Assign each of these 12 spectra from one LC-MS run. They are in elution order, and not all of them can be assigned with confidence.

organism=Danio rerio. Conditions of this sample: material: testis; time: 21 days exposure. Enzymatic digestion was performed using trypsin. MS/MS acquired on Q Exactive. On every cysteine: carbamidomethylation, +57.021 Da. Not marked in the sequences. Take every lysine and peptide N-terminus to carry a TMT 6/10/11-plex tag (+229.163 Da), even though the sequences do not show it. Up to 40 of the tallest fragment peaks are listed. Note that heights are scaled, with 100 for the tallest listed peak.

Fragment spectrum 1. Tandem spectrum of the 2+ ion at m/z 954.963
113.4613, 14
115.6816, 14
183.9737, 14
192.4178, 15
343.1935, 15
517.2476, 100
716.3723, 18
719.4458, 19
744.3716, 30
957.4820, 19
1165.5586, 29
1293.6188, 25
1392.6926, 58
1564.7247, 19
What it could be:
* DGDVGAP[+15.9949]GAP[+15.9949]GPAGPAGER	outside chance, 25%
Neutral mass: 1907.911 Da
Fragment matches: {"517.2476": "b3", "716.3723": "a6", "744.3716": "b6", "1165.5586": "y13", "1293.6188": "y15", "1392.6926": "y16", "1564.7247": "y18"}

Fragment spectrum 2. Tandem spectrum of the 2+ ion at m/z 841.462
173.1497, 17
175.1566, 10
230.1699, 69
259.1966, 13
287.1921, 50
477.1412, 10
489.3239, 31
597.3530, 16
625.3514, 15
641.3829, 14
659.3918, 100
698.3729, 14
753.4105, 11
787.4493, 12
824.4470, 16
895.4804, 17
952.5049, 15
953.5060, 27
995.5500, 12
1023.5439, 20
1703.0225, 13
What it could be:
* GPP[+15.9949]GAAGAAGAP[+15.9949]GP[+15.9949]K	favoured, 70%
Neutral mass: 1680.909 Da
Fragment matches: {"230.1699": "intact tag", "259.1966": "a1", "287.1921": "b1", "489.3239": "y2", "597.3530": "a5", "625.3514": "b5", "641.3829": "y4-H2O", "659.3918": "y4", "698.3729": "y14^2", "753.4105": "b7", "787.4493": "y6", "824.4470": "b8", "895.4804": "b9", "952.5049": "b10", "995.5500": "a11", "1023.5439": "b11"}

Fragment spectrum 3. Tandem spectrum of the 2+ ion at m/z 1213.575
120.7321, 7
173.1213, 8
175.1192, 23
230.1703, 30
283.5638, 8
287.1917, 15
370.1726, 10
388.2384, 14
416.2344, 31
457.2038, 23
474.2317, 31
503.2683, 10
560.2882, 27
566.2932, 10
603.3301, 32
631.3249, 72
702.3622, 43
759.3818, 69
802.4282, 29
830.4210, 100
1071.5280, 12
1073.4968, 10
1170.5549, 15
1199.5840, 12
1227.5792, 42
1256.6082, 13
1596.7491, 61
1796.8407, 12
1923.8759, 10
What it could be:
* GESGAAGAP[+15.9949]GAQGPP[+15.9949]GLQGMP[+15.9949]GER	favoured, 65%
* GESGAAGAP[+15.9949]GAQGPPGLQGM[+15.9949]P[+15.9949]GER	outside chance, 5%
These differ only in where the modification sits.
Neutral mass: 2425.135 Da
Fragment matches, taking the likeliest candidate: {"175.1192": "y1", "230.1703": "intact tag", "287.1917": "b1", "370.1726": "int(P[+15.9949]GAQ)", "388.2384": "a2", "416.2344": "b2", "457.2038": "y4-NH3", "474.2317": "y4", "503.2683": "b3", "560.2882": "b4", "566.2932": "int(PP[+15.9949]GLQG)", "603.3301": "a5", "631.3249": "b5", "702.3622": "b6", "759.3818": "b7", "802.4282": "a8", "830.4210": "b8", "1071.5280": "b11", "1073.4968": "y10", "1170.5549": "y11", "1199.5840": "b12", "1227.5792": "y12", "1256.6082": "b13", "1596.7491": "y16"}

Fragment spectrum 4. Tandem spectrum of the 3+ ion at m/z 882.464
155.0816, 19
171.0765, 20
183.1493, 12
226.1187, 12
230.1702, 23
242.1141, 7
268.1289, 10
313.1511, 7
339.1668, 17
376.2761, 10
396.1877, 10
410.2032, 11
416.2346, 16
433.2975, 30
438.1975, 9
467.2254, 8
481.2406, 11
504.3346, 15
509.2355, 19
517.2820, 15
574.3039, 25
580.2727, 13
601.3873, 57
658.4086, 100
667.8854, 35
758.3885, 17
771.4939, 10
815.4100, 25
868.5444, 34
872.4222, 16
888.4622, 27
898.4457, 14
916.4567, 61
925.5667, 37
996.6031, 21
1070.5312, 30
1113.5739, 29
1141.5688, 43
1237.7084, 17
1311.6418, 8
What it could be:
* GETGPSGTPGAP[+15.9949]GPP[+15.9949]GAAGPIGPAGK	favoured, 70%
Neutral mass: 2644.370 Da
Fragment matches: {"155.0816": "int(GP)", "171.0765": "int(P[+15.9949]G)", "226.1187": "int(PGA)", "230.1702": "intact tag", "242.1141": "int(GPS)", "268.1289": "int(P[+15.9949]GP)", "313.1511": "int(GTPG)", "339.1668": "int(PGAP[+15.9949])", "376.2761": "y1", "396.1877": "int(PGAP[+15.9949]G)", "410.2032": "int(PP[+15.9949]GAA)", "416.2346": "b2", "433.2975": "y2", "438.1975": "int(P[+15.9949]GPP[+15.9949]G)", "467.2254": "int(PP[+15.9949]GAAG)", "504.3346": "y3", "509.2355": "int(P[+15.9949]GPP[+15.9949]GA)", "517.2820": "b3", "574.3039": "b4", "601.3873": "y4", "658.4086": "y5", "667.8854": "y13^2", "758.3885": "b6", "771.4939": "y6", "815.4100": "b7", "868.5444": "y7", "888.4622": "a8", "898.4457": "b8-H2O", "916.4567": "b8", "925.5667": "y8", "996.6031": "y9", "1070.5312": "b10", "1113.5739": "a11", "1141.5688": "b11", "1237.7084": "y12", "1311.6418": "b13"}

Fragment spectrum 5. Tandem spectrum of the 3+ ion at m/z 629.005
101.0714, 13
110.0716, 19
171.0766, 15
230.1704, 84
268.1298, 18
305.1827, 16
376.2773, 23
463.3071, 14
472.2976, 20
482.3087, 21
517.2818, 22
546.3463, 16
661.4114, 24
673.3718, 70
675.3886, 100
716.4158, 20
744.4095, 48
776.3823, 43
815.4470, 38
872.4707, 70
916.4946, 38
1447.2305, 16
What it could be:
* TGEVGAAGPP[+15.9949]GAP[+15.9949]GEK	favoured, 70%
Neutral mass: 1883.993 Da
Fragment matches: {"171.0766": "int(P[+15.9949]G)", "230.1704": "intact tag", "268.1298": "int(GPP[+15.9949])", "376.2773": "y1", "517.2818": "b3", "673.3718": "b5", "675.3886": "y4", "716.4158": "a6", "744.4095": "b6", "815.4470": "b7", "872.4707": "b8", "916.4946": "y7"}

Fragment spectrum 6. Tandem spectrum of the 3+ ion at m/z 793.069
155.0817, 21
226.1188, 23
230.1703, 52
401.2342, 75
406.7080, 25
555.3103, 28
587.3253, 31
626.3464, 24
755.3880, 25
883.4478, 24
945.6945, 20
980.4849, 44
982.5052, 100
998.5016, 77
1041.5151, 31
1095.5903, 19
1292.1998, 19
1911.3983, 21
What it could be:
* GNPGAEGATGP[+15.9949]AGIP[+15.9949]GPQGIGGQR	outside chance, 30%
* GNPGAEGATGPAGIP[+15.9949]GP[+15.9949]QGIGGQR	outside chance, 5%
These differ only in where the modification sits.
Neutral mass: 2376.185 Da
Fragment matches, taking the likeliest candidate: {"155.0817": "int(PG)", "226.1188": "int(PQ)", "230.1703": "intact tag", "401.2342": "b2", "555.3103": "b4", "587.3253": "y6", "626.3464": "b5", "755.3880": "b6", "883.4478": "b8", "980.4849": "y22-NH3^2", "982.5052": "y10", "1041.5151": "b10", "1095.5903": "y11"}

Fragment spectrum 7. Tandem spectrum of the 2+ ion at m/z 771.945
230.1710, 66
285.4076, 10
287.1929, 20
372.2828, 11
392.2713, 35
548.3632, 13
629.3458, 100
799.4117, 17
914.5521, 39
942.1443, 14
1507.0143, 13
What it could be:
* GLGGDP[+15.9949]GP[+15.9949]VGVK	uncertain, 40%
Neutral mass: 1541.875 Da
Fragment matches: {"230.1710": "intact tag", "287.1929": "b1", "372.2828": "a2", "629.3458": "b5", "799.4117": "b7", "914.5521": "y7"}

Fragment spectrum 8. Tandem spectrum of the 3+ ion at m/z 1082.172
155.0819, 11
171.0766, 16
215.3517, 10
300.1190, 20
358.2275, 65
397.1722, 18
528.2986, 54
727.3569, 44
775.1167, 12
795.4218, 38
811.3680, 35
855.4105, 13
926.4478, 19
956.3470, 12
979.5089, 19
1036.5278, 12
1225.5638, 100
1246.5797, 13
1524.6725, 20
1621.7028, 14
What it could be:
* GAP[+15.9949]GPP[+15.9949]GPSGPQGFTGPP[+15.9949]GEP[+15.9949]GEAGAPGPM[+15.9949]GPR	outside chance, 25%
* GAP[+15.9949]GP[+15.9949]PGPSGPQGFTGPP[+15.9949]GEP[+15.9949]GEAGAP[+15.9949]GPMGPR	outside chance, 10%
These differ only in where the modification sits.
Neutral mass: 3243.494 Da
Fragment matches, taking the likeliest candidate: {"155.0819": "int(GP)", "171.0766": "int(P[+15.9949]G)", "300.1190": "int(P[+15.9949]GE)", "358.2275": "b2", "397.1722": "int(PP[+15.9949]GE)", "528.2986": "b4", "727.3569": "y7", "795.4218": "b7", "811.3680": "y17^2", "855.4105": "y9", "926.4478": "y10", "979.5089": "b9", "1036.5278": "b10", "1225.5638": "y13", "1524.6725": "y16"}

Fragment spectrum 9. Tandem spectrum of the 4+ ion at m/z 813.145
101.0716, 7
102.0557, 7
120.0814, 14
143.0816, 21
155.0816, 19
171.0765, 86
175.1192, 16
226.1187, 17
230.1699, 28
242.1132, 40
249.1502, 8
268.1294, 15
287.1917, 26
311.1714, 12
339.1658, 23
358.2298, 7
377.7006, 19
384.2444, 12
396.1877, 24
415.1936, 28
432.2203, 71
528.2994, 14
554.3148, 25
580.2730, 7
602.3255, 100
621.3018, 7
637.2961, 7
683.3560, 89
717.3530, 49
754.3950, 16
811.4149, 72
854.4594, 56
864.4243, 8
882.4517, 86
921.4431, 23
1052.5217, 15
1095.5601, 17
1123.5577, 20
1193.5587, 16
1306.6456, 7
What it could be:
* GPP[+15.9949]GEAGAP[+15.9949]GAP[+15.9949]GP[+15.9949]AGPQGQLGSQGFNGLP[+15.9949]GSR	outside chance, 20%
* GPP[+15.9949]GEAGAP[+15.9949]GAP[+15.9949]GPAGP[+15.9949]QGQLGSQGFNGLP[+15.9949]GSR	outside chance, 20%
These differ only in where the modification sits.
Neutral mass: 3248.551 Da
Fragment matches, taking the likeliest candidate: {"101.0716": "imm Q", "102.0557": "imm E", "120.0814": "imm F", "143.0816": "int(P[+15.9949]G-CO)", "155.0816": "int(GP)", "171.0765": "int(P[+15.9949]G)", "175.1192": "y1", "226.1187": "int(PQ)", "230.1699": "intact tag", "242.1132": "int(GAP[+15.9949])", "268.1294": "int(PP[+15.9949]G)", "287.1917": "b1", "339.1658": "int(P[+15.9949]AGP)", "384.2444": "b2", "415.1936": "y4-NH3", "432.2203": "y4", "554.3148": "b4", "602.3255": "y6", "683.3560": "b5", "717.3530": "y14^2", "754.3950": "b6", "811.4149": "b7", "854.4594": "a8", "882.4517": "b8", "1052.5217": "b10", "1095.5601": "a11", "1123.5577": "b11"}

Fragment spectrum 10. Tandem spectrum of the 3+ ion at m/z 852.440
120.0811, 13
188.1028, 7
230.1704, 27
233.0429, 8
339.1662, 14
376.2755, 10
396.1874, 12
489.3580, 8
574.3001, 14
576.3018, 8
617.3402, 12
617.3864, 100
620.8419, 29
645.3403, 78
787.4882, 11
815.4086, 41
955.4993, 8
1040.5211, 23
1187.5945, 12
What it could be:
* GETGAP[+15.9949]GPAGFAGPP[+15.9949]GADGLP[+15.9949]GAK	outside chance, 35%
Neutral mass: 2554.298 Da
Fragment matches: {"120.0811": "imm F", "230.1704": "intact tag", "339.1662": "int(AP[+15.9949]GP)", "376.2755": "y1", "396.1874": "int(P[+15.9949]GPAG)", "574.3001": "b4", "617.3864": "y4", "620.8419": "y11^2", "645.3403": "b5", "787.4882": "y6", "815.4086": "b7", "1040.5211": "b10", "1187.5945": "b11"}

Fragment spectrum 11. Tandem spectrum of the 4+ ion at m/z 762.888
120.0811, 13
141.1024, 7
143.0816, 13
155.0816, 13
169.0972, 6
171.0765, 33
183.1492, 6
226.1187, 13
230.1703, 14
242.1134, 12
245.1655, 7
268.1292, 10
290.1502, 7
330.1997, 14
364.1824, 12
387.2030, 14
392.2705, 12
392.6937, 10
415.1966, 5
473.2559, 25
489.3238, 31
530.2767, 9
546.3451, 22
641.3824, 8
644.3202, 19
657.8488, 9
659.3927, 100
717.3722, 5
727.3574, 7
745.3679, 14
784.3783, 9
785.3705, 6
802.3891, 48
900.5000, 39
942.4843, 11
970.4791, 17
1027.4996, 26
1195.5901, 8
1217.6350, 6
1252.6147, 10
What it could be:
* GADGNTGPAGPAGPLGSAGPP[+15.9949]GFP[+15.9949]GAP[+15.9949]GP[+15.9949]K	favoured, 70%
Neutral mass: 3047.523 Da
Fragment matches: {"120.0811": "imm F", "141.1024": "int(PA-CO)", "143.0816": "int(P[+15.9949]G-CO)", "155.0816": "int(GP)", "169.0972": "int(PA)", "171.0765": "int(P[+15.9949]G)", "226.1187": "int(GPA)", "230.1703": "intact tag", "242.1134": "int(P[+15.9949]GA)", "245.1655": "y2^2", "268.1292": "int(GPP[+15.9949])", "330.1997": "y4^2", "415.1966": "int(PP[+15.9949]GF)", "473.2559": "b3", "489.3238": "y2", "530.2767": "b4", "546.3451": "y3", "641.3824": "y4-H2O", "644.3202": "b5", "657.8488": "y11^2", "659.3927": "y4", "717.3722": "a6", "727.3574": "b6-H2O", "745.3679": "b6", "784.3783": "b7-H2O", "785.3705": "b7-NH3", "802.3891": "b7", "900.5000": "y7", "942.4843": "a9", "970.4791": "b9", "1027.4996": "b10", "1195.5901": "b12", "1217.6350": "y10", "1252.6147": "b13"}

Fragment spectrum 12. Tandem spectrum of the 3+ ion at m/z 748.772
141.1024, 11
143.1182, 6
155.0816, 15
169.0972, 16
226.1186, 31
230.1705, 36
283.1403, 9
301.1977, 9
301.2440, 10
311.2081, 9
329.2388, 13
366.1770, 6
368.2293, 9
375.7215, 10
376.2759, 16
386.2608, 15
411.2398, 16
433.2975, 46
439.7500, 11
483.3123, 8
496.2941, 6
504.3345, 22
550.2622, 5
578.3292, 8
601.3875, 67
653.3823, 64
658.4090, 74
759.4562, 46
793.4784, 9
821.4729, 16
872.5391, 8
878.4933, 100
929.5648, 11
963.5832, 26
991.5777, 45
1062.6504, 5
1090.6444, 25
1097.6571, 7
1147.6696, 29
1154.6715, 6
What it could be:
* VGPP[+15.9949]GPAGIVGPAGLTGPAGK	favoured, 75%
Neutral mass: 2243.294 Da
Fragment matches: {"141.1024": "int(PA-CO)", "155.0816": "int(GP)", "169.0972": "int(PA)", "226.1186": "int(GPA)", "230.1705": "intact tag", "283.1403": "int(GPAG)", "301.1977": "y4^2", "301.2440": "a1", "329.2388": "b1", "376.2759": "y1", "386.2608": "b2", "433.2975": "y2", "483.3123": "b3", "504.3345": "y3", "601.3875": "y4", "653.3823": "b5", "658.4090": "y5", "759.4562": "y6", "793.4784": "a7", "821.4729": "b7", "872.5391": "y7", "878.4933": "b8", "929.5648": "y8", "963.5832": "a9", "991.5777": "b9", "1062.6504": "a10", "1090.6444": "b10", "1097.6571": "y10", "1147.6696": "b11", "1154.6715": "y11"}